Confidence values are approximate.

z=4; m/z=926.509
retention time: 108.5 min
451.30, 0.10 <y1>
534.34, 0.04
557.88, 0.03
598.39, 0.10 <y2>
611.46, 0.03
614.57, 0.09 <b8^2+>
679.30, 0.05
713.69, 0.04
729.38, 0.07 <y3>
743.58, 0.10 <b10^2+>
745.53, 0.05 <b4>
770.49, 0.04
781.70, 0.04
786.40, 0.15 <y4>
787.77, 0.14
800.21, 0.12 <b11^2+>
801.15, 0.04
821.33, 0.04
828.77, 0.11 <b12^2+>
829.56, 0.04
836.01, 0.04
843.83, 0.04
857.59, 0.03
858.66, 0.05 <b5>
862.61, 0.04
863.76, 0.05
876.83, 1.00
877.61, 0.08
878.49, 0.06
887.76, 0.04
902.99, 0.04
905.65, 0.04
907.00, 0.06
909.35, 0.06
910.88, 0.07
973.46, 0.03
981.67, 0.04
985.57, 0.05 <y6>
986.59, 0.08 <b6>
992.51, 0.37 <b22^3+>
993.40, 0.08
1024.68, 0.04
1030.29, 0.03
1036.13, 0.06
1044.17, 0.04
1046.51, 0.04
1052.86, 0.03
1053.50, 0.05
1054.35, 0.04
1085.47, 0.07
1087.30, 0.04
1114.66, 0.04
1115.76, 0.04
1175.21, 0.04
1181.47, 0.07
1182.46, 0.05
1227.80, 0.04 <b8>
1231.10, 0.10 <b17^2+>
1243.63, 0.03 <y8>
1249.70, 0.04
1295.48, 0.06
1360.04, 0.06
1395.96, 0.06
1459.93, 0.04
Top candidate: (+304.21)-IDVLLQQIEELGSEGK(+304.21)VEEAQGMM(+15.99)K(+304.21)
Estimated probability: 90%
Alternative assignments: (+304.21)-IDVLLQQIEELGSEGK(+304.21)VEEAQGM(+15.99)MK(+304.21) 10%
PTMs: a TMTpro tag on the N-terminus, a TMTpro tag on K16, oxidation on M24 and a TMTpro tag on K25; Formula: C142[13C]21H275N33[15N]6O52S2; Bond coverage: 13 of 24; Organism: Homo sapiens; Observed mass: 3702.007 Da

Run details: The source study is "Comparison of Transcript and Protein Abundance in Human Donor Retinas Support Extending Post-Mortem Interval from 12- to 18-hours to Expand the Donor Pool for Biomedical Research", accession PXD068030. Species: Homo sapiens. Conditions of this sample: material: retina (macular punch inferior to fovea); mixed in multiplex: post-mortem interval 12 h and 18 h, 7 donors; fraction: high pH fraction 32% acetonitrile. Proteins were subjected to digestion with trypsin. Fragmentation by CID; spectra measured on Orbitrap Eclipse. MS2 resolution: low (0.5 m/z tolerance).